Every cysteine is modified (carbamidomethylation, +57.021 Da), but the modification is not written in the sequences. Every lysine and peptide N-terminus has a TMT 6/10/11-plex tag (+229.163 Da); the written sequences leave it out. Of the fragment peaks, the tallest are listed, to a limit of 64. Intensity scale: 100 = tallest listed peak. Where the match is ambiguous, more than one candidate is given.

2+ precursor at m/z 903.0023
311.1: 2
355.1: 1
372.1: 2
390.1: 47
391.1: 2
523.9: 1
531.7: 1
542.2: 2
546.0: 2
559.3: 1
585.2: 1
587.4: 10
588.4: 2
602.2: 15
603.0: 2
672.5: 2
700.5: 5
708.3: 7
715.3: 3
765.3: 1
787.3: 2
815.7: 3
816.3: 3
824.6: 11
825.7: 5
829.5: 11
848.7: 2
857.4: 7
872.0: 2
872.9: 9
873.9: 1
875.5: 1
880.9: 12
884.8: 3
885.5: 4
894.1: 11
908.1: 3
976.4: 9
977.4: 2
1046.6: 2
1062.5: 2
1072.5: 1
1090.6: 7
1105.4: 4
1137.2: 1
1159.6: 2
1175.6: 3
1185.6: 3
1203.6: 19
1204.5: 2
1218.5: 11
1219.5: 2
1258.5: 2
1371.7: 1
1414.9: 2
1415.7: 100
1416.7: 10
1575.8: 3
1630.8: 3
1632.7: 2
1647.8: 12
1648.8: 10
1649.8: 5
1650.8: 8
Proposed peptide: KLECTLPDGTGR 0.99
PTMs: only the fixed ones
Chemical formula: C71[13C]8H135N19[15N]2O24S
Bond coverage: 8 of 11
Taxon: Homo sapiens
Peak annotations:
390.1: y4
391.1: y4 iso1
559.3: a1
587.4: b1
588.4: b1 iso1
602.2: y6
603.0: y6 iso1
700.5: b2
708.3: b8++
715.3: y7
816.3: y8
829.5: b3
894.1: parent-H2O++
976.4: y9
977.4: y9 iso1
1072.5: b5-H2O
1090.6: b5
1105.4: y10
1175.6: a6
1185.6: b6-H2O
1203.6: b6
1204.5: b6 iso1
1218.5: y11
1219.5: y11 iso1
1415.7: b8
1416.7: b8 iso1
1630.8: b11

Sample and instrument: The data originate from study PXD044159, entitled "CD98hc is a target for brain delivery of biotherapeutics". The sample was prepared from Homo sapiens. Digestion protease: trypsin. Spectra were recorded on Orbitrap Fusion using CID fragmentation. Fragment m/z values are accurate only to about 0.5.